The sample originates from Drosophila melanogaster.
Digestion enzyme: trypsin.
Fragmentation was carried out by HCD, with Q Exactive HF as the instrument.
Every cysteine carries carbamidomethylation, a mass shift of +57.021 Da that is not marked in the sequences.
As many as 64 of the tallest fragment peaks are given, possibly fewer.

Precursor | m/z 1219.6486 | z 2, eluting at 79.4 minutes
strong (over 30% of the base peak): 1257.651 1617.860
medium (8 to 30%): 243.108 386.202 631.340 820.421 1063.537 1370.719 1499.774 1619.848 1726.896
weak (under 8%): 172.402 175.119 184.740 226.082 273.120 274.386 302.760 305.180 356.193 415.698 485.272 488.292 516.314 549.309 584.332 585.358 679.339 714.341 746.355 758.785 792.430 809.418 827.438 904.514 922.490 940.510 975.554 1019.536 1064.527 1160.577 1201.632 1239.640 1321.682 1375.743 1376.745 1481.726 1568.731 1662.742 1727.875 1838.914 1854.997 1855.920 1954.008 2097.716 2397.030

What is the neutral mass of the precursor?
Subtract 1.00728 from the m/z and multiply the result by 2: 2437.283 Da.

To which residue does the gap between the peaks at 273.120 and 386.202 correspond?
The spacing of 113.082 matches leucine or isoleucine (L/I), whose residue mass is 113.084.

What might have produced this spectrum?
  SGQLVVQNIELPPGFIDDIVER (firm)

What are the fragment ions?
y11 1257.65, y13 1499.77, internal QN 243.11, y5 631.34, y9 1063.54, y15 1726.90, y12 1370.72, b4 386.20, b5 485.27, y17 1954.01, b6 584.33, b3 273.12, y1 175.12, internal QNI 356.19, b8-NH3 809.42, y4 516.31, y11-H2O 1239.64, b13 M+1 1376.75, b13 1375.74, y6 746.36, b9-NH3 922.49, y10 1160.58

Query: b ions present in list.
b3, b4, b5, b6 and b13.

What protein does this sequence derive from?
Uncharacterized protein, isoform H (CG17926, M9NFP8), residues 2272 to 2293; number of other genes with the same peptide: 4.